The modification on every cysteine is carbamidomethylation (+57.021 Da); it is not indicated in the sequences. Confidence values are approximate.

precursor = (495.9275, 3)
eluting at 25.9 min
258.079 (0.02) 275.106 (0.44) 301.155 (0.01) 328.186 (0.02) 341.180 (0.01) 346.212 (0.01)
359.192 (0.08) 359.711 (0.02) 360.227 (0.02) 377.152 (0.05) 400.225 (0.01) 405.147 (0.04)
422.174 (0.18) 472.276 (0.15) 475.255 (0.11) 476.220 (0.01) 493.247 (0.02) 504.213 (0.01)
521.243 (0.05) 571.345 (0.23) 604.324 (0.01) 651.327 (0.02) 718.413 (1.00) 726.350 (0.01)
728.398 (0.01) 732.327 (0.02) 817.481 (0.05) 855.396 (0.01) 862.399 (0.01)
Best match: ALSFLVEHEGLDR, probability 90%
Mods: none
Molecular formula: C66H104N18O21
Theoretical neutral mass: 1484.7623 Da
Share of listed intensity explained: 2%
Cleavages seen: 3 of 12
Organism: Myxococcus xanthus
Fragment annotation: y11(2+) (651.327); y6 (726.350); y7 (855.396)

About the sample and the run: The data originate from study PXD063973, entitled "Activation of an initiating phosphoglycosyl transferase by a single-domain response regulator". Sample from Myxococcus xanthus DK 1622. The study asks how the phosphorylated single-domain response regulator EpsW activates exopolysaccharide biosynthesis in Myxococcus xanthus. It compares whole-cell proteomes of an epsW deletion mutant and wild type, and uses MiniTurbo proximity labelling (mTurbo-EpsW versus an sfGFP-mTurbo control) in wild type, difE and difD difG mutant backgrounds to find EpsW interaction partners. Sample conditions: strain: DK1622 background; material: cells. The digestion used trypsin. Fragmentation: HCD; instrument: Orbitrap Exploris 480.